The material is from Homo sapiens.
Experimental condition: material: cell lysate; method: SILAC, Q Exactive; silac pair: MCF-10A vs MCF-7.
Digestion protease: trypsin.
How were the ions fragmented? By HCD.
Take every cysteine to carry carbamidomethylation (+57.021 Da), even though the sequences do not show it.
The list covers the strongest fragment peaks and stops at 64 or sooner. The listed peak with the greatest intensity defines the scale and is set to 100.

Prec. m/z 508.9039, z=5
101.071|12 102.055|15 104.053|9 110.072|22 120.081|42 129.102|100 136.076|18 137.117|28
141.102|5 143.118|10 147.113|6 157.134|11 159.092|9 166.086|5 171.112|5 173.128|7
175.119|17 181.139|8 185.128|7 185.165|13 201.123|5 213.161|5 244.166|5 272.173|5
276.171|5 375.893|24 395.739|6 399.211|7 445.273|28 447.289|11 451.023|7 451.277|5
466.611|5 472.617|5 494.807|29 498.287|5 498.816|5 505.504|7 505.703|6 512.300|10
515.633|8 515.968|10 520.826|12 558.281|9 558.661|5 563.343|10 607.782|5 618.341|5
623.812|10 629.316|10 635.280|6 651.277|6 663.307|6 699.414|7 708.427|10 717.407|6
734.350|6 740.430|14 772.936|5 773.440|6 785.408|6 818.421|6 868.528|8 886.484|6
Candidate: LVRELEKKFSGKHVVFIAQRR
Chance of being right: 99%
Monoisotopic mass: 2539.4863 Da
Cleavages seen: 10 of 20
Source protein: Small ribosomal subunit protein eS7 (RPS7, P62081)
Stretches of unproven order: L1-V2, R3-E6, S10-K12, F16-R20
Identified fragments: 175.119 = y1 +R, 395.739 = y6^2+, 445.273 = y7^2+ +V, 494.807 = y8^2+ +V, 563.343 = y9^2+ +H, 375.893 = y9^3+, 699.414 = y12^2+ +SGK, 466.611 = y12^3+, 772.936 = y13^2+ +F, 515.633 = y13^3+, 213.161 = b2 +LV, 740.430 = b6, 868.528 = b7 +K, 498.816 = b8^2+ +K, 708.427 = b12^2+, 472.617 = b12^3+, 773.440 = y6-NH3, 185.165 = a2, 505.504 = precursor-NH3^5+, 101.071 = Q immonium, 102.055 = E immonium, 110.072 = H immonium, 120.081 = F immonium, 505.703 = precursor-NH3^5+ M+1, 515.968 = y13^3+ M+1